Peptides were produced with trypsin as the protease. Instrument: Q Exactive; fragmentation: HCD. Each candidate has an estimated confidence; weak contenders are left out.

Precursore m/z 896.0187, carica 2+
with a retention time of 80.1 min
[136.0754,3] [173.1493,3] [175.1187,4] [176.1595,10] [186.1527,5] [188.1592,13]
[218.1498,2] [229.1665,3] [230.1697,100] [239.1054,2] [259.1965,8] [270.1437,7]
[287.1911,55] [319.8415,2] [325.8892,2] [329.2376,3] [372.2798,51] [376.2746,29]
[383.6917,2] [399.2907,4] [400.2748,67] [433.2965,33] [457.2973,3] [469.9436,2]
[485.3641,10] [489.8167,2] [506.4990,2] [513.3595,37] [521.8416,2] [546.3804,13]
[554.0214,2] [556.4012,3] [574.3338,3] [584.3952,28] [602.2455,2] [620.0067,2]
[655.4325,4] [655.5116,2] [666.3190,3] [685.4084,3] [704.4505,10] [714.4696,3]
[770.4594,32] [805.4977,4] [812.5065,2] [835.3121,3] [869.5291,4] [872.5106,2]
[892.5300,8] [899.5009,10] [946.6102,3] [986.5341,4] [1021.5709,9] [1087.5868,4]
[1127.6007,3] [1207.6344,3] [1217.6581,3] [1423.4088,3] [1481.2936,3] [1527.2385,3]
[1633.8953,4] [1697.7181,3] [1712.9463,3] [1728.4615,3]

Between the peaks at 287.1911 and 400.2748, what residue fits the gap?
Peak-to-peak difference 113.0837; matches leucine or isoleucine (L/I), residue mass 113.0841.

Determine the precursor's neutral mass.
From (m/z − 1.00728) × 2 we get 1790.023 Da.

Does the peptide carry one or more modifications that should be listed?
Yes. To report: a TMT 6/10/11-plex tag on the N-terminus and a TMT 6/10/11-plex tag on K14.

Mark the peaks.
230.1697 -> tag ion | 259.1965 -> a1 | 287.1911 -> b1 | 372.2798 -> a2 | 376.2746 -> y1 | 400.2748 -> b2 | 433.2965 -> y2 | 485.3641 -> a3 | 513.3595 -> b3 | 546.3804 -> y3 | 556.4012 -> a4 | 584.3952 -> b4 | 655.4325 -> b5 | 704.4505 -> y5 | 770.4594 -> b6 | 805.4977 -> y6 | 892.5300 -> y7 | 899.5009 -> b7 | 986.5341 -> b8 | 1021.5709 -> y8 | 1087.5868 -> b9 | 1207.6344 -> y10

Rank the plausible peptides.
* [+229.1629]-GILAADESTGTIGK[+229.1629] [99%]

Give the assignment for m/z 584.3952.
Peak at m/z 584.3952, assigned b4: the first 4 residues (GILA), charge 1+.